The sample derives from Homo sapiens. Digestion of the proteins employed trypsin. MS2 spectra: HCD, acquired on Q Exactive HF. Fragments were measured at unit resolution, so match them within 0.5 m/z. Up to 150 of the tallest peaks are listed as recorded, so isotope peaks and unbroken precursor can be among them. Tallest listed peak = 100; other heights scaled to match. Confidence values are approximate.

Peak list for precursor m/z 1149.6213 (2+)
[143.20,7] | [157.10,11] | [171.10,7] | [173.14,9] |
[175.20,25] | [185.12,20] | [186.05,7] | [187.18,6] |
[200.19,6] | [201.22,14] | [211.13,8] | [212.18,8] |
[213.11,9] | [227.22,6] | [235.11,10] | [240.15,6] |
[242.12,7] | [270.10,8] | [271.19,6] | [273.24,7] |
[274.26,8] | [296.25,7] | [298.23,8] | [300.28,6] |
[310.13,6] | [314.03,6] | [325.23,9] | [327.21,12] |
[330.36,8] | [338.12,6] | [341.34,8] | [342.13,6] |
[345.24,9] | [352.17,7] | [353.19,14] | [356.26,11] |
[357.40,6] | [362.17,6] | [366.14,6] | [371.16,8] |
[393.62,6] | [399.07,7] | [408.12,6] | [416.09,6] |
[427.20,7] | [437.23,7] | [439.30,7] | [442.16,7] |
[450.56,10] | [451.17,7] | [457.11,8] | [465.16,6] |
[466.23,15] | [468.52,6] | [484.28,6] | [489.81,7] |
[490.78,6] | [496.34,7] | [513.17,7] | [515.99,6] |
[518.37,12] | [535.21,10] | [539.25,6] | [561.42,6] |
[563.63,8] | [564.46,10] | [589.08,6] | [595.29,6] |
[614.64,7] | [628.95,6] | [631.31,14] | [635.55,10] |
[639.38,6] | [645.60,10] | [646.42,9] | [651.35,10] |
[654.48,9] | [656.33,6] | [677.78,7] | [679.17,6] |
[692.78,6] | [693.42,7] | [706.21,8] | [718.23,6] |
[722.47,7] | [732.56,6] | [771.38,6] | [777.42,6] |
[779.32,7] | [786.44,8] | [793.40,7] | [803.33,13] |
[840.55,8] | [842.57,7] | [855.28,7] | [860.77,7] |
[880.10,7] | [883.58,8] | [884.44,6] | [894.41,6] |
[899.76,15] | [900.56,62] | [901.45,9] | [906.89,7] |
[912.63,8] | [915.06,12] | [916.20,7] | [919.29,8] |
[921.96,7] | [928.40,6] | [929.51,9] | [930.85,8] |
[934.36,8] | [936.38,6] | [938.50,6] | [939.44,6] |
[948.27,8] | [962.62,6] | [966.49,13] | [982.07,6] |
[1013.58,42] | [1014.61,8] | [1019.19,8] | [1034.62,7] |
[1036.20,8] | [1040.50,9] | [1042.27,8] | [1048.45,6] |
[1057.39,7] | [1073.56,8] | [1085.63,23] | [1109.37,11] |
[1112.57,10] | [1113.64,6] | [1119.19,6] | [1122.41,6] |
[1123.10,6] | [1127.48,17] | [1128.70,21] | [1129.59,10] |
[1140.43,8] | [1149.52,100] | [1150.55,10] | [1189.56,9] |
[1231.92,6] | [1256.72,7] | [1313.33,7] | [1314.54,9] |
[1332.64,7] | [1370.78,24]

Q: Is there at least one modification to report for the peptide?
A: No, there is none to report.

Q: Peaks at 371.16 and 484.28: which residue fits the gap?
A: Taking the difference yields 113.12, in agreement with leucine or isoleucine (L/I), residue mass 113.08.

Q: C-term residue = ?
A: Arginine (R).

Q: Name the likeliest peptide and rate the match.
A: IAVSIEDEANKDLPPAALLYR 99%

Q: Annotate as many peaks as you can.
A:
  175.20 y1
  338.12 y2
  451.17 y3
  564.46 y4
  635.55 y5
  803.33 y7
  900.56 y8
  1013.58 y9
  1128.70 y10
  1256.72 y11
  1370.78 y12
  185.12 b2
  371.16 b4
  484.28 b5
  928.40 b9
  353.19 b4-H2O
  595.29 b6-H2O
  157.10 a2 or y1-H2O
  901.45 y8 M+1
  1129.59 y10 M+1

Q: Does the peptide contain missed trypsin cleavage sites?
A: missed=1; after K11.

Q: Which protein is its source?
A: Constitutive coactivator of PPAR-gamma-like protein 1 (FAM120A, Q9NZB2), residues 583 to 603.